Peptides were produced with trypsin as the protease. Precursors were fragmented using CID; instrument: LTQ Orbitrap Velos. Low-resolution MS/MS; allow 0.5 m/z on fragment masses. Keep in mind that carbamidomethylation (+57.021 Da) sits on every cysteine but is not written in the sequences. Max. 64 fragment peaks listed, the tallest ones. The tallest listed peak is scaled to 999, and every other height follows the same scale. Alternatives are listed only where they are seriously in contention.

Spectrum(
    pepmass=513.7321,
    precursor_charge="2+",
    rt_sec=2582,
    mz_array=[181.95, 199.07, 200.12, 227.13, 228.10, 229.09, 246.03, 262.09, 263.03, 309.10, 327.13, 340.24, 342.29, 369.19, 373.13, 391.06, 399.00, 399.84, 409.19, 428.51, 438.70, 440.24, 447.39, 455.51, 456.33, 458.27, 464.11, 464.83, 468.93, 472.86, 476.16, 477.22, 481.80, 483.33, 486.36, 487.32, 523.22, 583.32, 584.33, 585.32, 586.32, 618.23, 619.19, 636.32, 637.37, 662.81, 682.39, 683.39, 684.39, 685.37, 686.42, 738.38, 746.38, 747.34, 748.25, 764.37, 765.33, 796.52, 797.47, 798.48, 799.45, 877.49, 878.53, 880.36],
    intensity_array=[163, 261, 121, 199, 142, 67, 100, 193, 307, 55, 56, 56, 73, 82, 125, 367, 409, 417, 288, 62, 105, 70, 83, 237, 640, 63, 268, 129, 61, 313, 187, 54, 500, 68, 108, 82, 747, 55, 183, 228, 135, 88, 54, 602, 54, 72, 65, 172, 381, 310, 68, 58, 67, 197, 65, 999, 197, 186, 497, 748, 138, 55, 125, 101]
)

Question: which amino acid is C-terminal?
It is lysine (K).

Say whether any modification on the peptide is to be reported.
Yes, the following: oxidation on M2.

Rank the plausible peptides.
1. DM[+15.9949]QINFDK, probability 99%

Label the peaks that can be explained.
262.09  y2
409.19  y3
523.22  y4
636.32  y5
764.37  y6
456.33  y7^2
263.03  b2
391.06  b3
618.23  b5
880.36  b7
746.38  y6-18
373.13  b3-18
476.16  a4
747.34  y6-17 or b6-18
637.37  y5 13C

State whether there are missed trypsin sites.
None were missed.